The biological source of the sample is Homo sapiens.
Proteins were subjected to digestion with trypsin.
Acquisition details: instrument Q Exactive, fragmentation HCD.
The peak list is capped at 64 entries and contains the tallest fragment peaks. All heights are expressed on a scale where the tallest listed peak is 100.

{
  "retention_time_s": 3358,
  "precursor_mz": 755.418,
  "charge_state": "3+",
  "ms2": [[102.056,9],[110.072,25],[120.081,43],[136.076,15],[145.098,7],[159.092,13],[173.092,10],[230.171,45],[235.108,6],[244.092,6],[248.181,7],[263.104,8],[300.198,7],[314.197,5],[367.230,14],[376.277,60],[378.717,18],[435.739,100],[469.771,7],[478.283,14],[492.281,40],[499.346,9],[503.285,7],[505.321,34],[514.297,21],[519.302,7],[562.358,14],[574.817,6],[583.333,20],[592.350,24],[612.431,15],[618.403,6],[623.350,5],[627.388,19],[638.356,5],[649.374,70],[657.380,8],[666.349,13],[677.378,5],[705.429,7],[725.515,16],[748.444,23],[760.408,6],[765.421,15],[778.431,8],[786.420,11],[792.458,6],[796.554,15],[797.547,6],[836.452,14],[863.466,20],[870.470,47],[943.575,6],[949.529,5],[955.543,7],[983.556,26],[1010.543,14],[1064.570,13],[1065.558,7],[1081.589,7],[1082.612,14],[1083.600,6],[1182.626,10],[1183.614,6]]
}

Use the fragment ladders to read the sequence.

The precursor's neutral mass is 2263.232 Da, given m/z 755.418 and charge 3+.

y ladder, read from the C-terminal end, beginning with water plus a proton (19.018):
y1 376.277: +357.259 = K(+229.16)
y2 505.321: +129.044 = E
y3 592.350: +87.029 = S
y4 649.374: +57.024 = G
y5 748.444: +99.070 = V
y6 863.466: +115.022 = D
y7 1010.543: +147.077 = F
y9 1182.626: +172.083 = perhaps A + T (order unknown)
Intact peptide (MH+) less the final y ion: 1081.61 = a stretch of undetermined residues

The b series is read from the N-terminus and starts from a proton (1.007):
b1 367.230: +366.223 = H with the terminal +229.16
b2 514.297: +147.067 = F
b3 627.388: +113.091 = L/I
b5 870.470: +243.082 = perhaps D + Q, or E + N, or G + W (order unknown)
b6 983.556: +113.086 = L/I

Between the cleavages of b 983.556 and y 1182.626, by the precursor mass: 99.06 = V

So far the sequence reads [TMT6plex]-HFL[gap 243.082]LV[gap 172.083]FDVGSEK[TMT6plex], with masses in place of the unread parts. I and L are not distinguished.

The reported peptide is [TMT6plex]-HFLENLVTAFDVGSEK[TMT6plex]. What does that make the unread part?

EN accounts for the 243.082 gap (calc. 243.086).
TA accounts for the 172.083 gap (calc. 172.085).
Calculated mass 2263.225 Da; observed 2263.232 Da.

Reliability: 99%
Peak assignments: 435.739 is b5 2+, 649.374 is y4, 376.277 is y1, 870.470 is b5, 230.171 is intact tag, 120.081 is immonium F, 492.281 is b6 2+, 505.321 is y2, 983.556 is b6, 110.072 is immonium H, 592.350 is y3, 748.444 is y5, 514.297 is b2, 583.333 is b8-H2O 2+, 863.466 is y6, 627.388 is b3, 378.717 is b4 2+, 1010.543 is y7, 367.230 is b1, 173.092 is internal-TA, 1182.626 is y9, 102.056 is immonium E, 263.104 is internal-FD, 145.098 is internal-TA-CO, 235.108 is internal-FD-CO, 244.092 is internal-EN, 314.197 is b3 2+